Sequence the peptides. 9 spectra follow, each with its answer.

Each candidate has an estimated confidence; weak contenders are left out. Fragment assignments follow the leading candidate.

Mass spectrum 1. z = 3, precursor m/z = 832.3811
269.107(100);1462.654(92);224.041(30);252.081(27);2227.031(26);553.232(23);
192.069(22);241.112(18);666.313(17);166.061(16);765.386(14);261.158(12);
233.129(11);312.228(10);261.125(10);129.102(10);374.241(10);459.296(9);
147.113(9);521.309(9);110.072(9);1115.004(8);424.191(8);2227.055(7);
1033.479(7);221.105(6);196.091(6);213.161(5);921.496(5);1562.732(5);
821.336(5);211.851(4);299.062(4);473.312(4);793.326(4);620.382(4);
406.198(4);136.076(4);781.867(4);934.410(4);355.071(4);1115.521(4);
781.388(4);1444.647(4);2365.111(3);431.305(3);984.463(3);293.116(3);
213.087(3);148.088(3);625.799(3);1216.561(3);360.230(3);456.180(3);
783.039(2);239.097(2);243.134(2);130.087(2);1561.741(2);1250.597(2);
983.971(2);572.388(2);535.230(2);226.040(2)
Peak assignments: {"imm(H)": 110.072, "y1-H2O": 129.102, "y1-NH3": 130.087, "imm(Y)": 136.076, "y1": 147.113, "PD internal": 213.087, "IV internal": 213.161, "PY-CO internal": 233.129, "a2": 241.112, "EI internal": 243.134, "PY internal": 261.125, "b2": 269.107, "YE internal": 293.116, "YEI internal": 406.198, "YYE internal": 456.180, "y5": 535.230, "PYYE internal": 553.232, "y11++": 625.799, "PYYEI internal": 666.313, "PYYEIV internal": 765.386, "y7": 793.326, "b6": 821.336, "b7": 934.410, "y17++": 983.971, "b8": 1033.479, "y11": 1250.597, "y13-H2O": 1444.647, "y13": 1462.654, "y14": 1561.741, "y19": 2227.031}
Call: MHPYYEIVPDESIKEEGESDK [good]
Protein match: Uncharacterized protein YlbL (ylbL, O34470); Species: Bacillus subtilis; Stretches of unproven order: M1-H2, P3-Y4, Y5-E6, P9-D10, E11-K14, G17-D20

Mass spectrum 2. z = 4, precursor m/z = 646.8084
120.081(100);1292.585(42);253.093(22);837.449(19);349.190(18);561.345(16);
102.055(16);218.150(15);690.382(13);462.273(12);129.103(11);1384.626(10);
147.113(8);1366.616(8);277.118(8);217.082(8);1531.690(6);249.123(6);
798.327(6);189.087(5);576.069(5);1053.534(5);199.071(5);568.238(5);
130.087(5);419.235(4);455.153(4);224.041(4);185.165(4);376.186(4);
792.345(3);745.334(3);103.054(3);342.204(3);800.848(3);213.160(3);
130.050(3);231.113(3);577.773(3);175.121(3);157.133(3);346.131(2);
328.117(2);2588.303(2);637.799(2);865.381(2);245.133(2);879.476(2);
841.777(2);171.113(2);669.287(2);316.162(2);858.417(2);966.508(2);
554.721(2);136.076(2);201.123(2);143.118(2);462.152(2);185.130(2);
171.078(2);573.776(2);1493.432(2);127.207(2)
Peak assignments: {"imm(E)": 102.055, "imm(F)": 120.081, "y1-H2O": 129.103, "y1-NH3": 130.087, "y1": 147.113, "VL-CO internal": 185.165, "DT-CO internal": 189.087, "DT-H2O internal": 199.071, "y2-NH3": 201.123, "VL internal": 213.160, "DT internal": 217.082, "y2": 218.150, "LM internal": 245.133, "EF-CO internal": 249.123, "b2": 253.093, "EF internal": 277.118, "EVL internal": 342.204, "y3": 349.190, "FEV internal": 376.186, "y7++": 419.235, "b4": 455.153, "y4": 462.273, "y5": 561.345, "b5": 568.238, "b10++": 577.773, "b6": 669.287, "y6": 690.382, "b7": 798.327, "b14-H2O++": 800.848, "y7": 837.449, "b15-H2O++": 865.381, "y8": 966.508, "y9": 1053.534, "b12-H2O": 1366.616, "b12": 1384.626, "b13": 1531.690}
Call: DHSDLTEKLDTEFSEFEVLMAK [firm]
Protein match: Iron uptake system component EfeM (efeM, P39596); Species: Bacillus subtilis; Stretches of unproven order: D1-H2, S3-D4, K8-D10, T11-E12

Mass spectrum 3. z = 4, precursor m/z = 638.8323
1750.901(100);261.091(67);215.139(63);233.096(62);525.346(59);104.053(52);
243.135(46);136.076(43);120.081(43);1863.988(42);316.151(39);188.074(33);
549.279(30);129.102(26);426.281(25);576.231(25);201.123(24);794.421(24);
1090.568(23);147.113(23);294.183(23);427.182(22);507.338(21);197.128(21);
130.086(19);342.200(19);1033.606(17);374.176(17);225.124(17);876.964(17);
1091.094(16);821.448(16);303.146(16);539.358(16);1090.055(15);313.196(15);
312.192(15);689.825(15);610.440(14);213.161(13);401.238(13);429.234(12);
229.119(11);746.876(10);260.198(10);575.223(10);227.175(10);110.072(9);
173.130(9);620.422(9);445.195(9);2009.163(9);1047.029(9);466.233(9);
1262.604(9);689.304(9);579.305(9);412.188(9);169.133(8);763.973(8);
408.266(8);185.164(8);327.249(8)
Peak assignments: {"imm(M)": 104.053, "imm(H)": 110.072, "y1-H2O": 129.102, "y1-NH3": 130.086, "imm(Y)": 136.076, "y1": 147.113, "a2": 233.096, "y2": 260.198, "b2": 261.091, "ISD internal": 316.151, "DII internal": 342.200, "b3": 374.176, "ISDI internal": 429.234, "b5": 576.231, "y14++": 794.421, "y19++": 1090.055, "y15": 1750.901, "y16": 1863.988}
Call: MEISDIIYGQHHIDGVLEELIK [good]
Protein match: Uncharacterized protein YdhJ (ydhJ, O05502); Species: Bacillus subtilis; Stretches of unproven order: M1-E2, S4-D5, G9-L20

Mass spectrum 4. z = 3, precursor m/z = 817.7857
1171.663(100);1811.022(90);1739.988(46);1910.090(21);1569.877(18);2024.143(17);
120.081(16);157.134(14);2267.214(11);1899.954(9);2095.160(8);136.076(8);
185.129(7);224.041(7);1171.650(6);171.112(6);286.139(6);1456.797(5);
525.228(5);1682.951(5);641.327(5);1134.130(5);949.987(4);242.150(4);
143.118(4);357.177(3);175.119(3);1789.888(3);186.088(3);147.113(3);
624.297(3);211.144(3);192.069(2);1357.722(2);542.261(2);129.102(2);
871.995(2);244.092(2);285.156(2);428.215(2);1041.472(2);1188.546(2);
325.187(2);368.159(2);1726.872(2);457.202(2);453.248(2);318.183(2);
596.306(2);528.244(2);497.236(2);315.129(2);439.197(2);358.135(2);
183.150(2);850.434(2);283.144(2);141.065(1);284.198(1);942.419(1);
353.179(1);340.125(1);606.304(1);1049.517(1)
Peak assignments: {"LG-CO internal": 143.118, "a2": 157.134, "LG internal": 171.112, "y1": 175.119, "PL-CO internal": 183.150, "b2": 185.129, "AN internal": 186.088, "PL internal": 211.144, "b3": 242.150, "GDA internal": 244.092, "GII internal": 284.198, "ANV internal": 285.156, "LGD internal": 286.139, "b4": 357.177, "GDAN internal": 358.135, "b5": 428.215, "b6-NH3": 525.228, "b6": 542.261, "b7-NH3": 624.297, "b7": 641.327, "y9": 1171.663, "y11": 1357.722, "y12": 1456.797, "y13": 1569.877, "y14": 1682.951, "y15": 1739.988, "y16": 1811.022, "y17": 1910.090, "y18": 2024.143, "y19": 2095.160, "y21": 2267.214}
Call: ALGDANVAGIIVADPLIIETC[+71.0371]RR [good]
Protein match: tRNA hydroxylation protein P1 (trhP1, O32034); Species: Bacillus subtilis

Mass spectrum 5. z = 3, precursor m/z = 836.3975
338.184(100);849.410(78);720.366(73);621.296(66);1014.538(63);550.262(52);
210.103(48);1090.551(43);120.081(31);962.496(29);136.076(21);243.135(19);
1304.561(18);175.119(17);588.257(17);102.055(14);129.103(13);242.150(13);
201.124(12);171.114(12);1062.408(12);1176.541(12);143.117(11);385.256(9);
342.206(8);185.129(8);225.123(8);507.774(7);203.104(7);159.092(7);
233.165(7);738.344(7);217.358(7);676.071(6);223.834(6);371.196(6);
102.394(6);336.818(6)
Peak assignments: {"imm(E)": 102.055, "imm(Y)": 136.076, "LG-CO internal": 143.117, "imm(W)": 159.092, "LG internal": 171.114, "y1": 175.119, "AI internal": 185.129, "IE-H2O internal": 225.123, "LGA internal": 242.150, "IE internal": 243.135, "y2": 338.184, "y4": 550.262, "y5": 621.296, "y6": 720.366, "y7": 849.410, "y8": 962.496, "b9": 1062.408, "y10": 1090.551, "b11": 1304.561}
Call: WSEGNMEDLIELGAIEVAPDYR [good]
Protein match: Acetoin utilization protein AcuA (acuA, P39065); Species: Bacillus subtilis; Stretches of unproven order: W1-L9, I10-E11, G13-A14, P19-D20

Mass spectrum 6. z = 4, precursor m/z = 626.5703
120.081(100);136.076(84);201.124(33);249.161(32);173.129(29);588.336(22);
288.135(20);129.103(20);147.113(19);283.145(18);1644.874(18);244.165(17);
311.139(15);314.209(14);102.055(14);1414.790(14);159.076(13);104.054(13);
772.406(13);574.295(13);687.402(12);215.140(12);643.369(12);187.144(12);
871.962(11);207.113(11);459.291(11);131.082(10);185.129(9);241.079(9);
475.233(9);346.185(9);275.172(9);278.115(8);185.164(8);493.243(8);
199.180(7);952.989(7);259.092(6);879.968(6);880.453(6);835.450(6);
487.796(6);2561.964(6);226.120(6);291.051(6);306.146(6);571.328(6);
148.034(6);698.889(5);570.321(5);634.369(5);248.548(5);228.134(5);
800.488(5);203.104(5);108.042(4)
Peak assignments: {"imm(E)": 102.055, "imm(F)": 120.081, "y1-H2O": 129.103, "a2": 131.082, "imm(Y)": 136.076, "y1": 147.113, "b2": 159.076, "AL internal": 185.129, "EE internal": 259.092, "y2": 275.172, "YN internal": 278.115, "FY-CO internal": 283.145, "b3-H2O": 288.135, "b3": 306.146, "FY internal": 311.139, "y4": 459.291, "y5-H2O": 570.321, "y5": 588.336, "y11-H2O++": 634.369, "y11++": 643.369, "y6": 687.402, "y12-H2O++": 698.889, "y13++": 772.406, "y7": 800.488, "y15++": 879.968, "y16-NH3++": 952.989, "y12": 1414.790, "y14": 1644.874}
Call: ASFYLYNTEEEIDKLVEALQK [firm]
Protein match: Cysteine desulfurase SufS (sufS, O32164); Species: Bacillus subtilis; Stretches of unproven order: A1-S2, Y4-Y6, E11-K14, A18-L19

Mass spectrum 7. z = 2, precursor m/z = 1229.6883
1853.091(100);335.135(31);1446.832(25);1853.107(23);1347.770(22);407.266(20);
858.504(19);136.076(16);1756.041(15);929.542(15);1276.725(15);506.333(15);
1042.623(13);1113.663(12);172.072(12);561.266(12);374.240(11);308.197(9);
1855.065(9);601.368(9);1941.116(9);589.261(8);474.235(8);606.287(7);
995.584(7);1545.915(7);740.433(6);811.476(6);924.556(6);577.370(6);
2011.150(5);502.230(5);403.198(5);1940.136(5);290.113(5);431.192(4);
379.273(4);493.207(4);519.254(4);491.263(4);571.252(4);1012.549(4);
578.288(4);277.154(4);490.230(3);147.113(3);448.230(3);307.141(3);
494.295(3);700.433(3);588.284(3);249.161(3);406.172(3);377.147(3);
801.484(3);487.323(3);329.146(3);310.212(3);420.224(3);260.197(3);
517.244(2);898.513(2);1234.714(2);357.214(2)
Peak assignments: {"imm(Y)": 136.076, "y1": 147.113, "b2": 172.072, "YL-CO internal": 249.161, "y2": 260.197, "YL internal": 277.154, "a3": 307.141, "PPL internal": 308.197, "PLV internal": 310.212, "b3": 335.135, "y3-NH3": 357.214, "y3": 374.240, "PPLV internal": 407.266, "b4-NH3": 431.192, "y4": 487.323, "a5": 491.263, "b5-NH3": 502.230, "PPLVV internal": 506.333, "b5": 519.254, "PPLVVA internal": 577.370, "b6-H2O": 588.284, "b6-NH3": 589.261, "y5": 601.368, "b6": 606.287, "y6": 700.433, "y7": 801.484, "y8": 858.504, "y9": 929.542, "b10": 1012.549, "y10": 1042.623, "y11": 1113.663, "y12": 1276.725, "y13": 1347.770, "y14": 1446.832, "y15": 1545.915, "y17": 1756.041, "y18": 1853.091, "y19": 1940.136, "y20": 2011.150}
Call: GNYLASPPLVVAYALAGTVNINLK [firm]
Protein match: Aconitate hydratase A (citB, P09339); Species: Bacillus subtilis; Stretches of unproven order: G1-N2, P8-L9

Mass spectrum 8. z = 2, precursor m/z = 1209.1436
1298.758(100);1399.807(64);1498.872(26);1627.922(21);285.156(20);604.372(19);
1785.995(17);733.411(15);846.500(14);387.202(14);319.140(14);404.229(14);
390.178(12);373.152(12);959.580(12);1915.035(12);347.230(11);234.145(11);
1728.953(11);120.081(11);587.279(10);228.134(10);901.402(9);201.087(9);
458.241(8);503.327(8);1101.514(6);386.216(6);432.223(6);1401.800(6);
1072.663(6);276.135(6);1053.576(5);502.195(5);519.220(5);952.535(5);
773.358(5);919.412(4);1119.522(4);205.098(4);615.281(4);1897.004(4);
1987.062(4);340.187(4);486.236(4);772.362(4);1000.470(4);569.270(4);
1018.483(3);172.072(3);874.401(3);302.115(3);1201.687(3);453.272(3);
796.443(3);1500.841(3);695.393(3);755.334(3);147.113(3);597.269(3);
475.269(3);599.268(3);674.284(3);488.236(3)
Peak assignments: {"imm(F)": 120.081, "y1": 147.113, "NG internal": 172.072, "AE internal": 201.087, "GF internal": 205.098, "b2": 228.134, "y2": 234.145, "GFA internal": 276.135, "b3": 285.156, "NGF internal": 319.140, "PEL internal": 340.187, "y3": 347.230, "NGFA internal": 390.178, "a4": 404.229, "b4": 432.223, "PELL internal": 453.272, "b5-NH3": 486.236, "y5": 503.327, "y6": 604.372, "b6-NH3": 615.281, "y7": 733.411, "b8-H2O": 772.362, "b8-NH3": 773.358, "y8": 846.500, "b9-H2O": 901.402, "b9": 919.412, "y9": 959.580, "b10-H2O": 1000.470, "b10": 1018.483, "y10": 1072.663, "b11-H2O": 1101.514, "b11": 1119.522, "y12": 1298.758, "y13": 1399.807, "y14": 1498.872, "y15": 1627.922, "y16": 1728.953, "y17": 1785.995, "y18-H2O": 1897.004, "y18": 1915.035}
Call: LNGFAEGTEVTPELLLETGVISK [firm]
Protein match: Large ribosomal subunit protein uL15 (rplO, P19946); Species: Bacillus subtilis; Stretches of unproven order: L1-N2, P12-E13, G19-V20

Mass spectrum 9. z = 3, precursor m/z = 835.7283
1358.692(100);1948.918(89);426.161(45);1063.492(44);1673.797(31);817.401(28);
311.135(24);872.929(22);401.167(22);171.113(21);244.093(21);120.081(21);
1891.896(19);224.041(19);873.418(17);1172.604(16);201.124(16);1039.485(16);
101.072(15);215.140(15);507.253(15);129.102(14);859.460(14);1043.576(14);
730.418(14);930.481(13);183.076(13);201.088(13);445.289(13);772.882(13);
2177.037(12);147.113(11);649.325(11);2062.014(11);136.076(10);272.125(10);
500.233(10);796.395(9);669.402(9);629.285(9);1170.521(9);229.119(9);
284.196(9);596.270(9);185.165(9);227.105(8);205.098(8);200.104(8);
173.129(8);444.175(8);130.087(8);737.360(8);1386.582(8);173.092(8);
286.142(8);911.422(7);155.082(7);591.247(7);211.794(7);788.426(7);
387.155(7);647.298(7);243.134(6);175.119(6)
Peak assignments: {"imm(Q)": 101.072, "imm(F)": 120.081, "y1-H2O": 129.102, "y1-NH3": 130.087, "y1": 147.113, "LG internal": 171.113, "a2": 173.092, "b2-H2O": 183.076, "AQ internal": 200.104, "b2": 201.088, "DL-CO internal": 201.124, "GF internal": 205.098, "DL internal": 229.119, "QD internal": 244.093, "AEA internal": 272.125, "DLG internal": 286.142, "b3-H2O": 311.135, "DPTS internal": 401.167, "b4-H2O": 426.161, "b4": 444.175, "y4": 445.289, "PTSDV internal": 500.233, "b6-H2O": 596.270, "y7": 730.418, "y14++": 737.360, "y15++": 772.882, "y8": 859.460, "y17++": 872.929, "y13": 1358.692, "y16": 1673.797, "y18": 1891.896, "y19": 1948.918, "y20": 2062.014, "y21": 2177.037}
Call: EAQDLGFAEADPTSDVEGLDAARK [firm]
Protein match: Homoserine dehydrogenase (hom, P19582); Species: Bacillus subtilis; Stretches of unproven order: E1-A2, P12-V16, G18-D20, A21-R23

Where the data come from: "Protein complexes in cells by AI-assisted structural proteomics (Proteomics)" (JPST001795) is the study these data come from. Species sampled: Bacillus subtilis subsp. subtilis str. 168. Recorded for this sample: strain: 168. The peptides come from proteins digested with trypsin. Data acquired on Q Exactive.